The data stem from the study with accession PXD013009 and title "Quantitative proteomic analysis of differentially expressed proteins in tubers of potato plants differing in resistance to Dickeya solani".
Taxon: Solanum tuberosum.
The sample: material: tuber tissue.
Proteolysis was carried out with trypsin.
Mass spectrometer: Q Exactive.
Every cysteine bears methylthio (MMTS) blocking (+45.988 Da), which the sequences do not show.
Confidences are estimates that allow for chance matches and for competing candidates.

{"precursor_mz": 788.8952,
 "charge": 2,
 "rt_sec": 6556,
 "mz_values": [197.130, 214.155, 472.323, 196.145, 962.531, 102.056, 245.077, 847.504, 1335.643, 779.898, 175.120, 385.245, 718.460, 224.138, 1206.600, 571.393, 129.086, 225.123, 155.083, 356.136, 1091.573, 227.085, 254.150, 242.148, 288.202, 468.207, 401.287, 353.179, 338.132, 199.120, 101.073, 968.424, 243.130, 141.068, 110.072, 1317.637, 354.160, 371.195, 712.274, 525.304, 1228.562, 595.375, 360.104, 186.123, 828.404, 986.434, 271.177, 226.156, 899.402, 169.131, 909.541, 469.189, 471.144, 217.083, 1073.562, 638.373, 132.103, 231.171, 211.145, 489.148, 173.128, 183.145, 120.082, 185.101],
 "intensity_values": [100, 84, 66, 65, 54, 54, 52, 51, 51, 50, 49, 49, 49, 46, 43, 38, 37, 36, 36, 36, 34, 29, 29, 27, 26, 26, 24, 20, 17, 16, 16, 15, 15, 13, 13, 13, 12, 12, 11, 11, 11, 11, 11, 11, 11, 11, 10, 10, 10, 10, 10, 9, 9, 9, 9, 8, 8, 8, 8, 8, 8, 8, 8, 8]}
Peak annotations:
a1 101.073
imm(E) 102.056
imm(F) 120.082
y1 175.120
a2 214.155
internal-ED-CO 217.083
b2-H2O 224.138
b2-NH3 225.123
b2 242.148
internal-ED 245.077
y2-NH3 271.177
y2 288.202
b3-H2O 353.179
internal-DED 360.104
b3 371.195
y3 401.287
b4-H2O 468.207
b4-NH3 469.189
y4 472.323
internal-EDED 489.148
y5 571.393
b6-H2O 712.274
y6 718.460
precursor-H2O++ 779.898
y7 847.504
y8 962.531
y9-H2O 1073.562
y9 1091.573
y10 1206.600
y11-H2O 1317.637
y11 1335.643
Proposed peptides: {"QLEDEDEFVALLR": "99%"}
Modifications: none | Elemental formula: C69H109N17O25 | Monoisotopic mass: 1575.7781 Da | Residues whose order the peaks leave open: Q1-L2